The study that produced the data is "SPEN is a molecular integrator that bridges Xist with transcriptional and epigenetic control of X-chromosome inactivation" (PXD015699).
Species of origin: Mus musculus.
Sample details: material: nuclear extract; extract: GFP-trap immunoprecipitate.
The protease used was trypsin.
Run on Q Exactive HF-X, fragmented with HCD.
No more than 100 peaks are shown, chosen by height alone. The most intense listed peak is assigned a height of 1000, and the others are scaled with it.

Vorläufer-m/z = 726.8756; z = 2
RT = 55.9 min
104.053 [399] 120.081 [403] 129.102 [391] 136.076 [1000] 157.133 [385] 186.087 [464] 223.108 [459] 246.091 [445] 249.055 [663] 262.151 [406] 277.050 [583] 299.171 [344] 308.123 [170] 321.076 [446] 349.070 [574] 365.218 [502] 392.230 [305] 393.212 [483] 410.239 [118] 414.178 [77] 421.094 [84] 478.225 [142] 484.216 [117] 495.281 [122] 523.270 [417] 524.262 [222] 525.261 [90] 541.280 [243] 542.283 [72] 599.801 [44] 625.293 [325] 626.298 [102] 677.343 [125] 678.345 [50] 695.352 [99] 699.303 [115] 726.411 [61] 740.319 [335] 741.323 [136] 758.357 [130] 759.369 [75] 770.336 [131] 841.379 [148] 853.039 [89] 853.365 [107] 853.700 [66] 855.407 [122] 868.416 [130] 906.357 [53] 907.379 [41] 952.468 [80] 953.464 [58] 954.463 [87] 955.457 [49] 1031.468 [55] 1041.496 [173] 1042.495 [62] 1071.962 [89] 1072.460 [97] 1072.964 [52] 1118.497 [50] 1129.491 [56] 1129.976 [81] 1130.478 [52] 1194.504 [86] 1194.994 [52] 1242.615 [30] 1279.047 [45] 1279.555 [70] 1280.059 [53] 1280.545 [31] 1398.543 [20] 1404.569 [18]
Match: ANLLSLAASQHSGPS, probability 0.90
Theoretical neutral mass: 1451.7369 Da
Error: -0.1 ppm
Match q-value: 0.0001
Order not fixed by the main ion series: A1-N2, S9-Q10, H11-S15
Ion assignments:
ion	m/z
b2	186.09
b3	299.17
y5	484.22
y7	699.30
y8	770.34
y9	841.38
y10	954.46
y11	1041.50
y11 isotope	1042.50